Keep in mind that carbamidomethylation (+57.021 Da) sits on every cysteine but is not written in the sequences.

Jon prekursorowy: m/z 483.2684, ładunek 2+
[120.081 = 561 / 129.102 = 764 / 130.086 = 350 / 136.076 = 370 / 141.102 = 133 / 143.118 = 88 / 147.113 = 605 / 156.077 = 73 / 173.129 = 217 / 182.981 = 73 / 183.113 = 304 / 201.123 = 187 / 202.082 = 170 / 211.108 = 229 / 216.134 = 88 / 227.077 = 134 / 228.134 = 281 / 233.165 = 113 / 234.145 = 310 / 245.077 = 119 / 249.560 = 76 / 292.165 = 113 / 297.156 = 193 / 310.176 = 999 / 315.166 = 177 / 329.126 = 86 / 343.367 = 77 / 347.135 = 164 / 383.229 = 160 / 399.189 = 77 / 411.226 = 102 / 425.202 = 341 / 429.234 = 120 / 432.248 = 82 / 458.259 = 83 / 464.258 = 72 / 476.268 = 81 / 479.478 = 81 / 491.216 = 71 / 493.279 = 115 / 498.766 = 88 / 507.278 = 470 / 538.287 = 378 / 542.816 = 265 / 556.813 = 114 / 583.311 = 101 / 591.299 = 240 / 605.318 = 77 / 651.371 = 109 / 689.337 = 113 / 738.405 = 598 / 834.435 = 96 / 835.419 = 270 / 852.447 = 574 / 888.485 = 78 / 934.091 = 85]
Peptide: INSIIDYK (prob. 99%)
PTMs: none; Precursor mass error: -0.7 ppm; Explained intensity: 62%; Bond coverage: 7 of 7; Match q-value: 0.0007; Source protein: Gastrula zinc finger protein xFG20-1-like isoform X2 (LOC113505463, A0A7E5WUL1); Residues: 242-249; Observed mass: 964.522 Da; Stretches of unproven order: none
Peak identities:
y2: 310.176
y1-H2O: 129.102
y1: 147.113
y6: 738.405
y7: 852.447
y4: 538.287
immonium Y: 136.076
y1-NH3: 130.086
y3: 425.202
int SI-H2O: 183.113
b2: 228.134
y7-NH3: 835.419
b2-NH3: 211.108
int SI-CO: 173.129
b3-H2O: 297.156
int SI: 201.123
b3: 315.166
int NS: 202.082
int SIID: 429.234
y2-H2O: 292.165
y5: 651.371
b4-NH3: 411.226
y7-H2O: 834.435

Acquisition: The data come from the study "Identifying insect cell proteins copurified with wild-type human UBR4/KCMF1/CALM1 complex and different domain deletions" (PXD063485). The sample was prepared from Trichoplusia ni. Sample conditions: strain: High Five cells; material: purified recombinant human UBR4/KCMF1/CALM1 complex with copurified insect proteins; extract: HisTrap affinity and size-exclusion purification. The proteins had been digested by trypsin. The measurements used Orbitrap Exploris 480 as the mass spectrometer and HCD for fragmentation.